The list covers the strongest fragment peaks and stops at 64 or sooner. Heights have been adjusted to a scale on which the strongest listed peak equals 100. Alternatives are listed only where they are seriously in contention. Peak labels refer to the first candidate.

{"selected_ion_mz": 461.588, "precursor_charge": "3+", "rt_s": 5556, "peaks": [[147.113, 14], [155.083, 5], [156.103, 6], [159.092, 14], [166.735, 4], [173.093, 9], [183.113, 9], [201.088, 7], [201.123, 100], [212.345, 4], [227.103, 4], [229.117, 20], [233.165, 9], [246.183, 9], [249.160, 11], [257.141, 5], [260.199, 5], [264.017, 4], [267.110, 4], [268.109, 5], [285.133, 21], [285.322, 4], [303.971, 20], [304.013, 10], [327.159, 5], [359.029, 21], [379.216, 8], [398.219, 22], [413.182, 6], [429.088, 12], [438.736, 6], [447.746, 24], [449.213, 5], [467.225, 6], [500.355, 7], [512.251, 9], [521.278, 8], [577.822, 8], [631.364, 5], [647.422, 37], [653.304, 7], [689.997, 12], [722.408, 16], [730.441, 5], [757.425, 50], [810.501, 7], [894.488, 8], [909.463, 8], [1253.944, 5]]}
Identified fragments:
| m/z | ion |
|---|---|
| 147.113 | y1+ +K |
| 246.183 | y2+ +V |
| 757.425 | y6+ |
| 379.216 | y6++ |
| 894.488 | y7+ +H |
| 447.746 | y7++ |
| 521.278 | y8++ +F |
| 577.822 | y9++ +L |
| 229.117 | b2+ +DL |
| 438.736 | y7-H2O++ |
| 201.123 | a2+ |
| 227.103 | PE internal |
| 257.141 | FH-CO internal |
| 285.133 | FH internal |
| 398.219 | LFH internal |
| 413.182 | PEW internal |
| 512.251 | PEWV internal |
| 159.092 | imm. W |
Likeliest peptide: DLLFHPEWVVK, probability 99%
Theoretical neutral mass: 1381.7394 Da; Share of listed intensity explained: 55%; Bonds covered: 6 of 10; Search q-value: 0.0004; Precursor neutral mass: 1381.742 Da

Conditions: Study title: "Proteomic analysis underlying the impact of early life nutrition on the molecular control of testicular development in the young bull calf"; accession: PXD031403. The sample is from Bos taurus. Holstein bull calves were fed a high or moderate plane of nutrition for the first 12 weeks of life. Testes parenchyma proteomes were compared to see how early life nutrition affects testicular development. Conditions of this sample: material: testes parenchyma. Proteins were subjected to digestion with trypsin. Acquisition details: instrument Q Exactive, fragmentation HCD.